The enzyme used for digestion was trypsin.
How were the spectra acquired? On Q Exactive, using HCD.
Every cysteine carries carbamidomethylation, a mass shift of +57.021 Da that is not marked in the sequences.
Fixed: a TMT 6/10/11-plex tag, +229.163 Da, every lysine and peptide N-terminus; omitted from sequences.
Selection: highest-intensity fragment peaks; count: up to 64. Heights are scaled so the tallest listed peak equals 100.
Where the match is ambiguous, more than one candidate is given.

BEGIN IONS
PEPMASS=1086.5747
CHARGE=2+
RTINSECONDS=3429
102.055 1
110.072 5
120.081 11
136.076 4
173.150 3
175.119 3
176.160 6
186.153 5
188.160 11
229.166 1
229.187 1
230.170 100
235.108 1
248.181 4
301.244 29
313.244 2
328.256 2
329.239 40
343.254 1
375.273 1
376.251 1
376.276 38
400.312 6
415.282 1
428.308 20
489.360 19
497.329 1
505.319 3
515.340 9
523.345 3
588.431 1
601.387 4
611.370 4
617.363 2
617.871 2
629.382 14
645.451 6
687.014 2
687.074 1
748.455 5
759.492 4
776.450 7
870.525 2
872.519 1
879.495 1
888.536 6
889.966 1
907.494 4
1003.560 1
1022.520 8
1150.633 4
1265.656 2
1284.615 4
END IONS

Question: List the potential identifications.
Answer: VVSNFMDFDENGVLK
Estimated confidence: very high, 99%
Could also be: nothing close

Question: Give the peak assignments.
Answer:
102.055 imm(E)
120.081 imm(F)
230.170 cleaved tag
301.244 a(1)
329.239 b(1)
376.276 y(1)
400.312 a(2)
428.308 b(2)
489.360 y(2)
497.329 b(3)-H2O
515.340 b(3)
588.431 y(3)
601.387 a(4)
611.370 b(4)-H2O
629.382 b(4)
645.451 y(4)
748.455 a(5)
759.492 y(5)
776.450 b(5)
870.525 y(6)-H2O
879.495 a(6)
888.536 y(6)
907.494 b(6)
1003.560 y(7)
1022.520 b(7)
1150.633 y(8)
1265.656 y(9)
1284.615 b(9)

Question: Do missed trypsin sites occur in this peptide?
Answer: No missed cleavages.